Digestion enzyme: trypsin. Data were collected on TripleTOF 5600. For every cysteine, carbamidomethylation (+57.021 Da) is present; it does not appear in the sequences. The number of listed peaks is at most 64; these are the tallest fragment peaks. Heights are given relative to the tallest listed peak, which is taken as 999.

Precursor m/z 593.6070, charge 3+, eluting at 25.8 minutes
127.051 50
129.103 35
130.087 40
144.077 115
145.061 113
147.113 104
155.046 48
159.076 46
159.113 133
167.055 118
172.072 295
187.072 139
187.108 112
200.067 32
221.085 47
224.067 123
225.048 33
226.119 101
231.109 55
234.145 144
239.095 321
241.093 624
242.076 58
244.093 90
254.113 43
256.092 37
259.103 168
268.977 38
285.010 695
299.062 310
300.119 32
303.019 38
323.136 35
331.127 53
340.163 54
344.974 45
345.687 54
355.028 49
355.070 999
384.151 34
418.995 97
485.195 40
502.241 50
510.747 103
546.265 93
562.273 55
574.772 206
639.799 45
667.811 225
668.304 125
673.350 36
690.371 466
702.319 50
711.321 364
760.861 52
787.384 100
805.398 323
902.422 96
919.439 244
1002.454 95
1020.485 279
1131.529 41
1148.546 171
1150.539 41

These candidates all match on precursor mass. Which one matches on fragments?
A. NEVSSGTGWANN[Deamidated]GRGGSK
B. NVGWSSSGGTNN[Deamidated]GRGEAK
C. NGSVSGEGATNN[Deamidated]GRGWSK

Pick C, NGSVSGEGATNN[Deamidated]GRGWSK. Match counts for b and y ions: 3 for A, 3 for B and 16 for C.

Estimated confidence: very high
Fragment assignments: 147.11 is y1; 234.15 is y2; 690.37 is y6; 345.69 is y6++; 805.40 is y7; 919.44 is y8; 1020.49 is y9; 510.75 is y9++; 546.27 is y10++; 1148.55 is y11; 574.77 is y11++; 667.81 is y13++; 711.32 is y14++; 760.86 is y15++; 172.07 is b2; 259.10 is b3; 129.10 is y1-H2O; 130.09 is y1-NH3; 673.35 is y6-NH3; 787.38 is y7-H2O; 902.42 is y8-NH3; 502.24 is y9-NH3++; 1131.53 is y11-NH3; 702.32 is y14-H2O++; 155.05 is b2-NH3; 241.09 is b3-H2O; 242.08 is b3-NH3; 340.16 is b4-H2O; 485.20 is b6-NH3; 144.08 is a2; 231.11 is a3; 127.05 is internal GS-H2O; 145.06 is internal GS; 159.08 is internal GE-CO; 159.11 is internal SV-CO; 187.07 is internal GE; 187.11 is internal SV; 244.09 is internal GEG; 331.13 is internal TNN[Deamidated]